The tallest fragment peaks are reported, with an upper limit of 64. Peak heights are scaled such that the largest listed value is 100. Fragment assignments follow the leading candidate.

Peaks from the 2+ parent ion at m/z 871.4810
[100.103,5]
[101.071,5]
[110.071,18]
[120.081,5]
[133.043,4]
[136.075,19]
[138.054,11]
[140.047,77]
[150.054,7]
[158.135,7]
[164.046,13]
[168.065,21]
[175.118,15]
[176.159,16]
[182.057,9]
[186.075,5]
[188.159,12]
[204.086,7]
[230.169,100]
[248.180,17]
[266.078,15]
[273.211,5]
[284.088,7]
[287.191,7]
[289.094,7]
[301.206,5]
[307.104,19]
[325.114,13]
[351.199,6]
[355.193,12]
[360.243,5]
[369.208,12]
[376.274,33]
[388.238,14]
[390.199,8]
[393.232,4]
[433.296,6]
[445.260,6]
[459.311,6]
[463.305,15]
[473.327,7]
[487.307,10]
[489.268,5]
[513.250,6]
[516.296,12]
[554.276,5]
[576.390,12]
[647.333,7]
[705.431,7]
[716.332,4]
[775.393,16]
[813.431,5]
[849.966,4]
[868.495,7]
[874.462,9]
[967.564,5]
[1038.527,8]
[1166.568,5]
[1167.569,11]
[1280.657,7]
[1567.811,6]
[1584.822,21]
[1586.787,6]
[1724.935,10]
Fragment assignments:
y1 +K(+229.16)	376.274
y2 +S	463.305
y3 +L	576.390
y4 +E	705.431
y5 +Y	868.495
y6 +V	967.564
b1 +(+229.16)-G	287.191
b2 +T	388.238
b3 +G	445.260
b4 +A	516.296
b5 +M	647.333
b6 +Q	775.393
b7 +V	874.462
b9 +YE	1166.568
a2	360.243
immonium Q	101.071
immonium Y	136.075
whole tag	230.169
Possible identities: {"(+229.16)-GTGAMQVYELSK(+229.16)": "99%"}
Mods: a TMT 6/10/11-plex tag on the N-terminus and a TMT 6/10/11-plex tag on K12
Mass error: -0.7 ppm
Cleavages seen: 11 of 11
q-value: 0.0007
Neutral mass: 1740.947 Da

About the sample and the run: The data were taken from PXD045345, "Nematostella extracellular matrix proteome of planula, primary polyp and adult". The sample originates from Nematostella vectensis. Recorded for this sample: material: decellularized mesoglea (extracellular matrix). Proteolysis: trypsin. Spectra were acquired on Q Exactive.